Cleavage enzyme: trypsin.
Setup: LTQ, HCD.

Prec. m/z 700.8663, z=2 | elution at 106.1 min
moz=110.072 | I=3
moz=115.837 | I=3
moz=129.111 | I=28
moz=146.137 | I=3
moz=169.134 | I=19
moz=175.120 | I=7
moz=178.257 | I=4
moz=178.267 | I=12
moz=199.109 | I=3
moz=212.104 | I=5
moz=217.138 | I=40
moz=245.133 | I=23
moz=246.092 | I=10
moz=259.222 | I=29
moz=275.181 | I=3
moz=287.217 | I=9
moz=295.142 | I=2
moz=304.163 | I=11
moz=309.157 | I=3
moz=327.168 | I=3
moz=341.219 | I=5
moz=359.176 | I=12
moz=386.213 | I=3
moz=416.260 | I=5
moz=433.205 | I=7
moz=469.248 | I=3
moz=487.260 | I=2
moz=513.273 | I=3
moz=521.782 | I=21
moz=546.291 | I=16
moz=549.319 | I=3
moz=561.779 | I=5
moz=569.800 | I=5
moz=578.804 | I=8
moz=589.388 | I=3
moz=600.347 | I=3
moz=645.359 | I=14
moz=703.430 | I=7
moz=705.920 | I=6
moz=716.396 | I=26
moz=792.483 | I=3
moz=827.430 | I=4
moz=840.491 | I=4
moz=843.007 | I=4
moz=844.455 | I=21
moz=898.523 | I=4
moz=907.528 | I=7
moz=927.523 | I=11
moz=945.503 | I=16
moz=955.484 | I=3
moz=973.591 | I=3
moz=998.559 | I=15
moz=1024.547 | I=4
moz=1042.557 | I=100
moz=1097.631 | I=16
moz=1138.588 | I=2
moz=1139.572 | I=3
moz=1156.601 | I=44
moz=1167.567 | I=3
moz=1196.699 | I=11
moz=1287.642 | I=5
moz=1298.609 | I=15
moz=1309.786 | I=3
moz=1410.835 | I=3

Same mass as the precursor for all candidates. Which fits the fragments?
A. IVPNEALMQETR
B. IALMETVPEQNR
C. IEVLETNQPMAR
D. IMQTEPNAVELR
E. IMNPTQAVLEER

Selected: E, IMNPTQAVLEER. b and y ions with a match: 2 for A, 2 for B, 3 for C, 5 for D and 15 for E.

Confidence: confident
Fragment ions: {"y1": 175.120, "PT internal": 199.109, "NP internal": 212.104, "a2": 217.138, "b2": 245.133, "MN internal": 246.092, "y2": 304.163, "PTQ-H2O internal": 309.157, "PTQ internal": 327.168, "b3": 359.176, "y3": 433.205, "y9-NH3(2+)": 513.273, "y9(2+)": 521.782, "y4": 546.291, "y10-H2O(2+)": 569.800, "y10(2+)": 578.804, "y5": 645.359, "y6": 716.396, "y7-NH3": 827.430, "y7": 844.455, "y8": 945.503, "y9-H2O": 1024.547, "y9": 1042.557, "y10-H2O": 1138.588, "y10-NH3": 1139.572, "y10": 1156.601, "y11": 1287.642}